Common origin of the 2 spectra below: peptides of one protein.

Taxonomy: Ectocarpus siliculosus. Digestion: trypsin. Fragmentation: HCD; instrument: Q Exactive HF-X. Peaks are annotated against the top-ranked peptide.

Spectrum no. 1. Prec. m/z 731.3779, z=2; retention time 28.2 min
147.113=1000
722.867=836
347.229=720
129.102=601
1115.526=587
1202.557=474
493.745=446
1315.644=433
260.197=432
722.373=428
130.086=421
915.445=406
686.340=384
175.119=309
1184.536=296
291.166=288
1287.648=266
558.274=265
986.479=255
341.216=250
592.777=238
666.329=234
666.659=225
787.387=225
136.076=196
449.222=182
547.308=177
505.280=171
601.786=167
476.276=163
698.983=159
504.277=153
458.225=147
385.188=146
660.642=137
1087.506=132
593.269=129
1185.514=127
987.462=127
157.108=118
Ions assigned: y1 at 147.11, y2 at 260.20, y3 at 347.23, y4 at 476.28, y5 at 547.31, b6 at 686.34, b7 at 787.39, b8 at 915.45, b8++ at 458.23, b9 at 986.48, b9++ at 493.75, b10 at 1115.53, b11 at 1202.56, b11++ at 601.79, b12 at 1315.64, y1-H2O at 129.10, y1-NH3 at 130.09, b7-H2O++ at 385.19, b8-H2O++ at 449.22, b11-H2O at 1184.54, b11-H2O++ at 592.78, b11-NH3++ at 593.27, a12 at 1287.65, p-H2O++ at 722.37, p-NH3++ at 722.87
Plausible peptides:
1. RGLC[+57.0215]AQTQAESLK 99%

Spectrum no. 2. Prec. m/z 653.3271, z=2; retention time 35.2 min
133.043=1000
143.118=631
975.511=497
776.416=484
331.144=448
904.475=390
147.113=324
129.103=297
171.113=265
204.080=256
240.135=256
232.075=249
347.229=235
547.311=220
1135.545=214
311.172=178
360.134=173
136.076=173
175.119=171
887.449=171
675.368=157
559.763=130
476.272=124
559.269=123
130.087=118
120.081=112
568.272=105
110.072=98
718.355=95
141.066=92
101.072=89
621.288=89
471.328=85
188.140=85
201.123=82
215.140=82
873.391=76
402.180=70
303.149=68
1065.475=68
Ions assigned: y1 at 147.11, y3 at 347.23, y4 at 476.27, y5 at 547.31, y6 at 675.37, y7 at 776.42, y8 at 904.48, y9 at 975.51, y10 at 1135.55, y10++ at 568.27, b2 at 171.11, b3 at 331.14, b4 at 402.18, y1-H2O at 129.10, y1-NH3 at 130.09, y8-NH3 at 887.45, y10-H2O++ at 559.27, y10-NH3++ at 559.76, a2 at 143.12, a3 at 303.15, SL internal at 201.12, C[+57.0215]A-CO internal at 204.08, C[+57.0215]A internal at 232.08, C[+57.0215]AQ internal at 360.13, imm(Q) at 101.07, imm(C(cam)) at 133.04
Plausible peptides:
1. GLC[+57.0215]AQTQAESLK 99%

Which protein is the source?
40S ribosomal protein S3 (Esi_0073_0071, D7G6B0).

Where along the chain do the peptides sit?
RGLCAQTQAESLK (90-102), GLCAQTQAESLK (91-102).

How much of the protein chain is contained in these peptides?
A total of 13 of 222 residues (6%).